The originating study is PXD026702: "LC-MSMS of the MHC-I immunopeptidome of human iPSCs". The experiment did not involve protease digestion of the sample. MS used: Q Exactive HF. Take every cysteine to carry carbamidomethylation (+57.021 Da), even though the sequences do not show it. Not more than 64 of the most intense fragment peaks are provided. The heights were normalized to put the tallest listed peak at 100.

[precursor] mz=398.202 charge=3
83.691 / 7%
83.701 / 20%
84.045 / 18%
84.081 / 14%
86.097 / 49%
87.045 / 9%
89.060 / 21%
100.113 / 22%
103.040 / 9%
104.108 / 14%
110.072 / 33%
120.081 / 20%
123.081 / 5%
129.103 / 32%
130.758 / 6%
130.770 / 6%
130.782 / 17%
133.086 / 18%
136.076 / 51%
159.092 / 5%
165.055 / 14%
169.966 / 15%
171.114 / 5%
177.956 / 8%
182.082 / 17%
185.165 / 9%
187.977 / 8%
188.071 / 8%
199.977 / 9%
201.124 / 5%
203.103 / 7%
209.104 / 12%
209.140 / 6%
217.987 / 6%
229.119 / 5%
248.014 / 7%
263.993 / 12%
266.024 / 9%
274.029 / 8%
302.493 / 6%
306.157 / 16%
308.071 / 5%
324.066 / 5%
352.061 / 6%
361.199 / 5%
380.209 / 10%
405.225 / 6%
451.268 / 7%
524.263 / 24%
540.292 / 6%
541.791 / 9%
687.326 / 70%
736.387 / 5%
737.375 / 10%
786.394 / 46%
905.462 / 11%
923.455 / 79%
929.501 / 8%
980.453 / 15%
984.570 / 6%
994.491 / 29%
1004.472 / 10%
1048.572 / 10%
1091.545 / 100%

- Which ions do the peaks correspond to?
  110.072: immonium H, 136.076: immonium Y, 159.092: immonium W, 171.114: a2, 209.104: internal AH, 306.157: internal PAH, 361.199: y2, 405.225: internal PAHV, 524.263: y3, 687.326: y4, 786.394: y5, 923.455: y6, 994.491: y7, 1091.545: y8

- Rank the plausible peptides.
  TPAHVYYRW - confident, 99%

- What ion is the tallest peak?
  Identity of m/z 1091.545: y8 - the last 8 residues (PAHVYYRW), charge 1+.

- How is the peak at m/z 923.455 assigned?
  The ion y6 gives the peak at m/z 923.455; it corresponds to the last 6 residues (HVYYRW), charge 1+.

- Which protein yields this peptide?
  U2 snRNP-associated SURP motif-containing protein (U2SURP, O15042), residues 467 to 475.